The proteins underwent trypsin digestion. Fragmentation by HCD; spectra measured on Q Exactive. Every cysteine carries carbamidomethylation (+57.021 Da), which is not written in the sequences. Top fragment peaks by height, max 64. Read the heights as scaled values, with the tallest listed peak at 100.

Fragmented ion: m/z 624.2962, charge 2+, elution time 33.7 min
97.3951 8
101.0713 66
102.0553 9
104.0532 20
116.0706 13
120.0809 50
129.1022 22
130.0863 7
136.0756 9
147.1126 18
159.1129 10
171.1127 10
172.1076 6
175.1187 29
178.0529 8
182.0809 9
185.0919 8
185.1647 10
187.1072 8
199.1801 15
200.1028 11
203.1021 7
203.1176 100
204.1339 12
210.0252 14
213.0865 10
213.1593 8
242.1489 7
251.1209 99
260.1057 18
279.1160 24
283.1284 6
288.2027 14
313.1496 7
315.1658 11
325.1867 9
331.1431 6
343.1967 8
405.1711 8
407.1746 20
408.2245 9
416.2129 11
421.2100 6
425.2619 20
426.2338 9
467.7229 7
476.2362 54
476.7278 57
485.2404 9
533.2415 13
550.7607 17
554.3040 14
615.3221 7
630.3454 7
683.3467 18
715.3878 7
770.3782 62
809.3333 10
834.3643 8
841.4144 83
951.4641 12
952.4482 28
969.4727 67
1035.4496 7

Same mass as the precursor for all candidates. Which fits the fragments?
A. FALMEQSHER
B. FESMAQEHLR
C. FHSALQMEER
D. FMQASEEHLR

FMQASEEHLR, choice D. The b and y ions that match come to 2 for A, 5 for B, 2 for C and 13 for D.

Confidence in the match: very strong
Peak labels: {"101.07": "Imm-Q", "102.06": "Imm-E", "104.05": "Imm-M", "120.08": "Imm-F", "172.11": "int QA-CO", "175.12": "y_1", "200.10": "int QA", "251.12": "a_2", "260.11": "int MQ", "279.12": "b_2", "288.20": "y_2", "331.14": "int MQA", "407.17": "b_3", "421.21": "y_7 2+", "425.26": "y_3", "476.24": "y_8-H2O 2+", "476.73": "y_8-NH3 2+", "485.24": "y_8 2+", "550.76": "y_9 2+", "554.30": "y_4", "683.35": "y_5", "770.38": "y_6", "841.41": "y_7", "951.46": "y_8-H2O", "952.45": "y_8-NH3", "969.47": "y_8"}